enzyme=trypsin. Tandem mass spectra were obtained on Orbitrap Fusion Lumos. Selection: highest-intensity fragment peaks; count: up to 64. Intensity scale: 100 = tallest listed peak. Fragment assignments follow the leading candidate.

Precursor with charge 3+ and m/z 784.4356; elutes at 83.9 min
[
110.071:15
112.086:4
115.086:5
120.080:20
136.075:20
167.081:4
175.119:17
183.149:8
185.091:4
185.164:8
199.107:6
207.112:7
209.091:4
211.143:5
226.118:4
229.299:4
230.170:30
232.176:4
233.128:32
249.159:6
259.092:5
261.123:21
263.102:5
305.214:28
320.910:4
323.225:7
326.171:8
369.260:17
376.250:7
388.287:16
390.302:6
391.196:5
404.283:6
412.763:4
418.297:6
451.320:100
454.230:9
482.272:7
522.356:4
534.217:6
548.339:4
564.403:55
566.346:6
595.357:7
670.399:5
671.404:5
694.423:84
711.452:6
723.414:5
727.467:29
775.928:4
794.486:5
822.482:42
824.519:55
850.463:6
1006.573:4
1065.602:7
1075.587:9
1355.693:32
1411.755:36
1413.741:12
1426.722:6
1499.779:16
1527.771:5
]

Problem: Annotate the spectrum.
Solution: y1 +K(+304.21) at 451.320 | y2 +I at 564.403 | y3 +Y at 727.467 | y4 +P at 824.519 | y4^2+ at 412.763 | b3 +VIR at 369.260 | b6 +PLD at 694.423 | b7 +Q at 822.482 | b9 +PS at 1006.573 | b12 +SFD at 1355.693 | b13 +A at 1426.722 | b14 +T at 1527.771 | b10-H2O at 1075.587 | a2 at 185.164 | a7 at 794.486 | a14 at 1499.779 | internal PS-H2O at 167.081 | internal PL-CO at 183.149 | internal PS at 185.091 | internal TP at 199.107 | internal PL at 211.143 | internal QP at 226.118 | internal PY-CO at 233.128 | internal PY at 261.123 | internal FD at 263.102 | internal PLD at 326.171 | internal PLDQ at 454.230 | internal RPLD at 482.272 | internal PSSFD at 534.217 | Imm-R-NH3 at 112.086 | Imm-F at 120.080 | Imm-Y at 136.075 | whole tag at 305.214

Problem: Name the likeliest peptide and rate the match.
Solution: VIRPLDQPSSFDATPYIK(+304.21)
Confidence: 99%

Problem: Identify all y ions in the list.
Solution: y1, y2, y3 and y4.

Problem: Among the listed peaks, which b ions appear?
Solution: b3, b6, b7, b9, b12, b13 and b14.